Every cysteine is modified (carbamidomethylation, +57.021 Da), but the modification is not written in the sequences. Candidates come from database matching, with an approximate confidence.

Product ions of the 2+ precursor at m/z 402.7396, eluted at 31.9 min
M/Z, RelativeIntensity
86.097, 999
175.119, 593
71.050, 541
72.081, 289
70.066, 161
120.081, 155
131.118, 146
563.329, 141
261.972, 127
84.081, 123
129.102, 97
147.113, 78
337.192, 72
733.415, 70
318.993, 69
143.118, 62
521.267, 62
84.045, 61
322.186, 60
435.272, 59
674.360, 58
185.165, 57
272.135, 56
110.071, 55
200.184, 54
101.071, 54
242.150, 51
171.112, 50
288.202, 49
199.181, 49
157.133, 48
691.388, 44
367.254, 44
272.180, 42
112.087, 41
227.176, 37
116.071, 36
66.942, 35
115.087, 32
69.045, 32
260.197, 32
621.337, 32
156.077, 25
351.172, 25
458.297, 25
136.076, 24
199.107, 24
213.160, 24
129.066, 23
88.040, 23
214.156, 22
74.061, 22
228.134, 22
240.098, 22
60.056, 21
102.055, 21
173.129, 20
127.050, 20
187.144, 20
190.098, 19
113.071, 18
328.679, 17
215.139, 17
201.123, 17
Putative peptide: QLAGLFR, 85%; alternatively something else, 15%
Mods: none | Molecular formula: C37H61N11O9 | Monoisotopic mass: 803.4654 Da | Backbone bonds with an ion: 4 of 6 | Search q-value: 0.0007 | Observed mass: 803.465 Da
Interpreted peaks:
- Q-NH3 immonium, 84.05
- L/I immonium, 86.10
- a1, 101.07
- R-NH3 immonium, 112.09
- F immonium, 120.08
- y1, 175.12
- a2, 214.16
- b2, 242.15
- y2, 322.19
- y3, 435.27
- y5, 563.33

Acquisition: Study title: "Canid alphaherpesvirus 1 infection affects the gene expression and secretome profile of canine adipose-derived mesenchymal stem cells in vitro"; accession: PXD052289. Species: Canis lupus familiaris. The study asks how infection with canid alphaherpesvirus 1 changes canine adipose-derived mesenchymal stem cells. Cells from six donor dogs were left uninfected or infected, and the proteins they secreted into serum-free medium over 48 hours were profiled by label-free LC-MS/MS. The sample: material: secretome (conditioned medium) of adipose-derived mesenchymal stem cells; medium: DMEM low glucose. The digestion used trypsin. MS instrument: Q Exactive Plus.